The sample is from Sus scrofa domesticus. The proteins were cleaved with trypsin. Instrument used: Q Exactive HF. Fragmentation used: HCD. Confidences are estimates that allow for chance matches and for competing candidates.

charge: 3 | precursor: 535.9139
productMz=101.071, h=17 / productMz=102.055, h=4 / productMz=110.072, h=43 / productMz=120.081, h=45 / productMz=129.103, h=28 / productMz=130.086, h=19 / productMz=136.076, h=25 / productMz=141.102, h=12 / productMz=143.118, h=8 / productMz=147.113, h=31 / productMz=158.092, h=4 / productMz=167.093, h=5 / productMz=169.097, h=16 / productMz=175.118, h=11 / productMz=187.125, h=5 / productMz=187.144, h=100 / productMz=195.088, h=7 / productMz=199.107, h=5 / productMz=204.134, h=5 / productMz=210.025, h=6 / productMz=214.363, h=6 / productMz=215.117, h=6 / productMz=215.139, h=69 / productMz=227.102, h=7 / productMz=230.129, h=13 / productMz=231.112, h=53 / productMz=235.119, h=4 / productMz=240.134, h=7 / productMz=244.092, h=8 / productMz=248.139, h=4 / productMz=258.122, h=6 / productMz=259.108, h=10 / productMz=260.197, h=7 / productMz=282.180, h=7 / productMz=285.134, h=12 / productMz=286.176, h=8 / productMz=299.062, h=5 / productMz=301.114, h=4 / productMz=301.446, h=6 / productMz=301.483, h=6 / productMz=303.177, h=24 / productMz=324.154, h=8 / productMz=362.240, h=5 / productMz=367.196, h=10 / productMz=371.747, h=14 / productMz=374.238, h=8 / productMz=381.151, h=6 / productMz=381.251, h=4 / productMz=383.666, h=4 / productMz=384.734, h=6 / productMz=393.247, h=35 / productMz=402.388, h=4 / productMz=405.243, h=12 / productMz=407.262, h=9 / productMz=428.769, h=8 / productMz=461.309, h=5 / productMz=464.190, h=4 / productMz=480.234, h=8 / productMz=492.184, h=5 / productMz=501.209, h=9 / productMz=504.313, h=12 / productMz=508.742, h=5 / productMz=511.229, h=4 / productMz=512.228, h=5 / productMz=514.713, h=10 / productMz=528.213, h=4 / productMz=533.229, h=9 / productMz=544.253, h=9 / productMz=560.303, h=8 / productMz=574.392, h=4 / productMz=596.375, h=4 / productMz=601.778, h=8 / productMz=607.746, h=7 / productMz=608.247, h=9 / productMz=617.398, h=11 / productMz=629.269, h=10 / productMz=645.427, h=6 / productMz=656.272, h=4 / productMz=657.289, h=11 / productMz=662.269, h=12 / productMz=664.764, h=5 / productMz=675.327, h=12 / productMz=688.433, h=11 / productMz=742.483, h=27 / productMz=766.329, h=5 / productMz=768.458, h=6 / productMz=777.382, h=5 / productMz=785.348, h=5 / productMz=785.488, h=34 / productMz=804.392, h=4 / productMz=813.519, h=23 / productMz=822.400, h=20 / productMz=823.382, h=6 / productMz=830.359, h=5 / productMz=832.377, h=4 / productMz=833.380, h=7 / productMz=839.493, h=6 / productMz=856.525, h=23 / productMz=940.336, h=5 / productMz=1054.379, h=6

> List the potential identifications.
QFQDAGHFDADNIK
Certainty: 99%

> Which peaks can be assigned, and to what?
a1: 101.071
imm H: 110.072
imm F: 120.081
y1-H2O: 129.103
y1-NH3: 130.086
y1: 147.113
internal-DAG: 244.092
a2: 248.139
b2-H2O: 258.122
b2-NH3: 259.108
y2: 260.197
internal-ADN: 301.114
y3: 374.238
internal-DAGH: 381.151
b7-H2O²⁺: 383.666
y8²⁺: 480.234
b4-H2O: 501.209
y9²⁺: 508.742
b9-H2O²⁺: 514.713
y10²⁺: 544.253
y5: 560.303
y11²⁺: 601.778
b11-H2O²⁺: 607.746
b11-NH3²⁺: 608.247
b6-H2O: 629.269
y12-NH3²⁺: 657.289
b12-H2O²⁺: 664.764
y6: 675.327
b7-H2O: 766.329
y7-H2O: 804.392
y7: 822.400

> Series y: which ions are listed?
y1, y2, y3, y5, y6, y7, y8, y9, y10 and y11.